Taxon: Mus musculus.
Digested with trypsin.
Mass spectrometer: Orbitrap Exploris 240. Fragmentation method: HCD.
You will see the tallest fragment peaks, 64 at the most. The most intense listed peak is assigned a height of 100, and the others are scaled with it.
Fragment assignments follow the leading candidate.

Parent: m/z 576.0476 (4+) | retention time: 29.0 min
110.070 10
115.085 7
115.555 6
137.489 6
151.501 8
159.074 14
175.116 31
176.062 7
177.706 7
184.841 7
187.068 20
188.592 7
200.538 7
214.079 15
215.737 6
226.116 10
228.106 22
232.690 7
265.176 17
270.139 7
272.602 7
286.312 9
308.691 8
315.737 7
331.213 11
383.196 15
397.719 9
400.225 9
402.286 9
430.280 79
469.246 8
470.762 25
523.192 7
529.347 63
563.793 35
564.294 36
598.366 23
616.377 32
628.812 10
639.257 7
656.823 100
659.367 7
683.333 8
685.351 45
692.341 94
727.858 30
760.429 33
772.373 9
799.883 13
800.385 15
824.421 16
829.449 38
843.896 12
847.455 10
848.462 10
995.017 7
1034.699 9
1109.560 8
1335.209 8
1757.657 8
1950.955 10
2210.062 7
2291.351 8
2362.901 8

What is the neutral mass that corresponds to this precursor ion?
2300.161 Da, which is the difference m/z − 1.00728 multiplied by 4.

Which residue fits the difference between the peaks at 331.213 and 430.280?
The observed gap, 99.067, agrees with the residue mass of valine (V), 99.068.

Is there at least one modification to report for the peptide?
Yes, the peptide is modified: a TMT 6/10/11-plex tag on the N-terminus.

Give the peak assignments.
mz,ion
175.12,y1 +R
400.23,y3 +PQ
685.35,y6 +PST
470.76,y8^2+ +VR
563.79,y10^2+ +GE
656.82,y12^2+ +GE
692.34,y13^2+ +A
727.86,y14^2+ +A
799.88,y16^2+ +GS
331.21,b1 +(+229.16)-T
430.28,b2 +V
529.35,b3 +V
616.38,b4 +S
760.43,b6 +SG
847.46,b7 +S
383.20,y3-NH3
824.42,y7-NH3
1109.56,y10-NH3
683.33,y13-H2O^2+
598.37,b4-H2O
829.45,b7-H2O
402.29,a2
159.07,int SA
187.07,int GE
226.12,int PQ
564.29,y10^2+ iso1
800.39,y16^2+ iso1
848.46,b7 iso1

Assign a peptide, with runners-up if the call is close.
(+229.16)-TVVSSGSAAGEGEVRPSTPQR
Conf.: 0.99

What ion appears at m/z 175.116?
What appears at m/z 175.116 is y1, namely the last residue (R), charge 1+.

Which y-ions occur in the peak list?
y1, y3, y6, y8, y10, y12, y13, y14 and y16.

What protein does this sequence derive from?
XK-related protein 4 (Xkr4, Q5GH67), residues 191 to 211.

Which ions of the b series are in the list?
b1, b2, b3, b4, b6 and b7.